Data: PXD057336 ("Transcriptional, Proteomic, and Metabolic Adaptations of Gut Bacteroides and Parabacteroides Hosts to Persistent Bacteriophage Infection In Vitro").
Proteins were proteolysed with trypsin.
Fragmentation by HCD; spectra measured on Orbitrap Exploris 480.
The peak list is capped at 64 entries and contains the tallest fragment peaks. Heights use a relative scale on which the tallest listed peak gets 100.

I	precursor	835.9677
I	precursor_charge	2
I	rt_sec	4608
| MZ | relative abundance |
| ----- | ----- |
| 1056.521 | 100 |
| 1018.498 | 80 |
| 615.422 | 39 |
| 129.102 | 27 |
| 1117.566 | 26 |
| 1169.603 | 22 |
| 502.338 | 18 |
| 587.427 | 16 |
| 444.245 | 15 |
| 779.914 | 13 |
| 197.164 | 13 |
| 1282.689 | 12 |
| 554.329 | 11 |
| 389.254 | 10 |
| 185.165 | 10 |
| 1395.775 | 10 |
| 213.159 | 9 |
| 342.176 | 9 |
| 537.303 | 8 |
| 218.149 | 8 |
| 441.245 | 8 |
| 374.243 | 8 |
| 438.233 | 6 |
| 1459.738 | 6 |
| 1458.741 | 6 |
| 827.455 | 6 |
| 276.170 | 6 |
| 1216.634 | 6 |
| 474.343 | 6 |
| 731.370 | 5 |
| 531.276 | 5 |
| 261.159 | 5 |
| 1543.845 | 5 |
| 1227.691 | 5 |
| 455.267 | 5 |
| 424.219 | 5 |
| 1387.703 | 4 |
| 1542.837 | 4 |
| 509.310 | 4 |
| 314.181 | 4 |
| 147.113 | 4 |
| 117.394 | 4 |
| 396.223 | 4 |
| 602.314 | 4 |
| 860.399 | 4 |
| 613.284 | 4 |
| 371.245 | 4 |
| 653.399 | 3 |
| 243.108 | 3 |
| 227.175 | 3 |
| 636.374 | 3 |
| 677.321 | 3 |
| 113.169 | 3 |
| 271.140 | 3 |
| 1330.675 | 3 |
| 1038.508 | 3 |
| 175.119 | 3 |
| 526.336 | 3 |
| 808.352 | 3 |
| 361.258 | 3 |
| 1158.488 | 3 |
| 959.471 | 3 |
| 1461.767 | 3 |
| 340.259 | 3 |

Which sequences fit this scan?
KFLLLPVEEASPEAK
Confidence: 90%
Next best: none close

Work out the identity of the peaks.
- 129.102: y1-H2O
- 147.113: y1
- 218.149: y2
- 227.175: LL internal
- 261.159: FL internal
- 276.170: b2
- 340.259: LLL internal
- 361.258: a3
- 371.245: b3-H2O
- 374.243: FLL internal
- 389.254: b3
- 444.245: y4
- 474.343: a4
- 502.338: b4
- 531.276: y5
- 587.427: a5
- 602.314: y6
- 613.284: PVEEAS internal
- 615.422: b5
- 827.455: prec-NH3^2
- 860.399: y8
- 959.471: y9
- 1038.508: y10-H2O
- 1056.521: y10
- 1169.603: y11
- 1227.691: b11
- 1282.689: y12
- 1395.775: y13
- 1542.837: y14
- 1543.845: y14 13C
Probable co-eluting peptide: IVAGNVVPLMTSEGQR (2+, m/z 835.94): y1 175.119, b2 213.159, b6 554.329, b7 653.399, y6 677.321, y9 1018.498, y10 1117.566, y11 1216.634, y12 1330.675, y13 1387.703, y14 1458.741